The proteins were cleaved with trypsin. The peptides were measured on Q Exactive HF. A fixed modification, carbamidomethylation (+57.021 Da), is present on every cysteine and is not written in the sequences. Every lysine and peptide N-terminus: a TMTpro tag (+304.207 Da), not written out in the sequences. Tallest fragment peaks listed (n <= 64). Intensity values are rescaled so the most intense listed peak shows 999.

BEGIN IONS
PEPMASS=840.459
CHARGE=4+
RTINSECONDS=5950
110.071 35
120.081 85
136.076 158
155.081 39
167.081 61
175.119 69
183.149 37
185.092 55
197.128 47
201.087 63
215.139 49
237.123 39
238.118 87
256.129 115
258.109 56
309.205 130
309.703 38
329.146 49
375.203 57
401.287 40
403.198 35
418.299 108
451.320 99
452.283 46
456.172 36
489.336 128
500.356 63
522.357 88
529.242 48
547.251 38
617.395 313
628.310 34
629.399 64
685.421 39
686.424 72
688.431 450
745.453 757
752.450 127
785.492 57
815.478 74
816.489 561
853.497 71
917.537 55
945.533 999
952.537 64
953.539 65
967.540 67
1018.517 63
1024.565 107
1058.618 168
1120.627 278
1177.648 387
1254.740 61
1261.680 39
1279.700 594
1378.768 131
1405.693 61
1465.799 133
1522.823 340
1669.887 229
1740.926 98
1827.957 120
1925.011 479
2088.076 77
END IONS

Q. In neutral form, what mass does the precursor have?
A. The calculation (m/z − 1.00728) × 4 returns 3357.807 Da.

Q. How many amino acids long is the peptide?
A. The peptide has 29 residues.

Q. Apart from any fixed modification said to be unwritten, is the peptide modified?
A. No, none to report.

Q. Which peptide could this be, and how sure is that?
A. LAQAGAEILTYPSAFGSVTGPAHWEVLLR
Confidence: 0.99

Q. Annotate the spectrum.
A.
175.12  y1
401.29  y3
500.36  y4
629.40  y5
815.48  y6
952.54  y7
1120.63  y9
1177.65  y10
418.30  b1
489.34  b2
617.40  b3
688.43  b4
745.45  b5
816.49  b6
945.53  b7
1058.62  b8
1261.68  y11-NH3
1254.74  b10-H2O
917.54  a7
155.08  internal-GP
167.08  internal-PS-H2O
185.09  internal-PS
197.13  internal-LT-H2O
201.09  internal-AE
215.14  internal-LT
238.12  internal-PSA-H2O
256.13  internal-PSA
258.11  internal-GAE
329.15  internal-AGAE
403.20  internal-PSAF
547.25  internal-PSAFGS
110.07  imm(H)
120.08  imm(F)
136.08  imm(Y)
953.54  y7 M+1

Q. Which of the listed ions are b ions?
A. b1, b2, b3, b4, b5, b6, b7 and b8.

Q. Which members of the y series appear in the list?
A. y1, y3, y4, y5, y6, y7, y9 and y10.

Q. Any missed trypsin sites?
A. None.